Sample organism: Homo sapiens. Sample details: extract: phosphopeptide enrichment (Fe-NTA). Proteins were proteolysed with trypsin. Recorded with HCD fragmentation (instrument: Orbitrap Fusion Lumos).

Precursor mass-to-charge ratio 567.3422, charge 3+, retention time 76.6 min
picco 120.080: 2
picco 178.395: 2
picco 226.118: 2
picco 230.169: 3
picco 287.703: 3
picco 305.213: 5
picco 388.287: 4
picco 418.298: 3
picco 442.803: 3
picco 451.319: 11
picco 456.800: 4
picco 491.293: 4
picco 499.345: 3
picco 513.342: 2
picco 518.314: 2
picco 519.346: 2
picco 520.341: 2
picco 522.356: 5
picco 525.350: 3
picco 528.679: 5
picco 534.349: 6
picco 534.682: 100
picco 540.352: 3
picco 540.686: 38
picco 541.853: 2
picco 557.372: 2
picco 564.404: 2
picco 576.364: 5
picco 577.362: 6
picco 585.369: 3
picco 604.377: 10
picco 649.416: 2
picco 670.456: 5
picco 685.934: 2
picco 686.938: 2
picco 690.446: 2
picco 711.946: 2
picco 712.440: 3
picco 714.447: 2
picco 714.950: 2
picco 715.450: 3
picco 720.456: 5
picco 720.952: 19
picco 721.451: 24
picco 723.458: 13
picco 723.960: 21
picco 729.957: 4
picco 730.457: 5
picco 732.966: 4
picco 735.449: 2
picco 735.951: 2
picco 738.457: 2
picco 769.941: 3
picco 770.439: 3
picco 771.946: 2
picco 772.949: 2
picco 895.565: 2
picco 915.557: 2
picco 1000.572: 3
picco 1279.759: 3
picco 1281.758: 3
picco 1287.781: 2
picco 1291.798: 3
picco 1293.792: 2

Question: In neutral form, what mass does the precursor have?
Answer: Subtract 1.00728 from the m/z and multiply the result by 3: 1699.005 Da.

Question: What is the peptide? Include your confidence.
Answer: {"(tmtpro)-LRLPQIGS(ph)K(tmtpro)": "confident, 99%"}

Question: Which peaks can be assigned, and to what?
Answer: y1+ (451.32), b1+ (418.30), b2++ (287.70), b5++ (456.80), b6++ (513.34), b7++ (541.85), y2-H3PO4+ (520.34), y3-H3PO4+ (577.36), y4-H3PO4+ (690.45), y6-H3PO4+ (915.56), b2-NH3+ (557.37), b3-NH3+ (670.46), b5-NH3+ (895.57), b8-H3PO4++ (576.36), prec-H3PO4+++ (534.68), cleaved tag (305.21)

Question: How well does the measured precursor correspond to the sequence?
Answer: The calculated value is m/z 567.3420, and the resulting error is +0.3 ppm.

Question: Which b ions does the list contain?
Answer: b1, b2, b5, b6 and b7.

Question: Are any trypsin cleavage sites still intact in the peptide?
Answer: 1; cleavage was missed after R2.